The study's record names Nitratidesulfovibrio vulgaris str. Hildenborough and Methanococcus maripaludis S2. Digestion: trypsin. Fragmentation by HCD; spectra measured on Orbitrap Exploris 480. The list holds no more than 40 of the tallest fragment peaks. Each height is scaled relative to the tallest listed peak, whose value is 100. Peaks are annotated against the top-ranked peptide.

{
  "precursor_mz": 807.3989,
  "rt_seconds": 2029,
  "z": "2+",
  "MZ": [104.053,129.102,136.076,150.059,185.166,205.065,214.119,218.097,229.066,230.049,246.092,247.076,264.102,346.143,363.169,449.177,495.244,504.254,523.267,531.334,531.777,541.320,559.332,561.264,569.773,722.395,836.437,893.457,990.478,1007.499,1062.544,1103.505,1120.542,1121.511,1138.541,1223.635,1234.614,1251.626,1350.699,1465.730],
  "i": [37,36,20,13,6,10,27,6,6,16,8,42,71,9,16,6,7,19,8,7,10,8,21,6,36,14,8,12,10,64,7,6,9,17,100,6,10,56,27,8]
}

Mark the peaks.
  1138.541 b10
  264.102 y2
  1007.499 b9
  1251.626 b11
  247.076 y2-NH3
  104.053 immonium M
  569.773 b10²⁺
  214.119 internal VN
  1350.699 b12
  559.332 b5
  136.076 immonium Y
  504.254 b9²⁺
  1121.511 b10-NH3
  363.169 y3
  722.395 b6
  150.059 y1
  893.457 b8
  990.478 b9-NH3
  346.143 y3-NH3
  1120.542 b10-H2O
  836.437 b7
  541.320 b5-H2O
  246.092 y2-H2O
  531.334 a5
  495.244 b9-H2O²⁺
  449.177 internal YNGN
  1223.635 a11
  561.264 b10-NH3²⁺

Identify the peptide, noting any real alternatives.
KVMSIYNGNMIVNM
Probability correct: 99%

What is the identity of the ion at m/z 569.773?
The annotation at m/z 569.773 is b10²⁺, which stands for the first 10 residues (KVMSIYNGNM), charge 2+.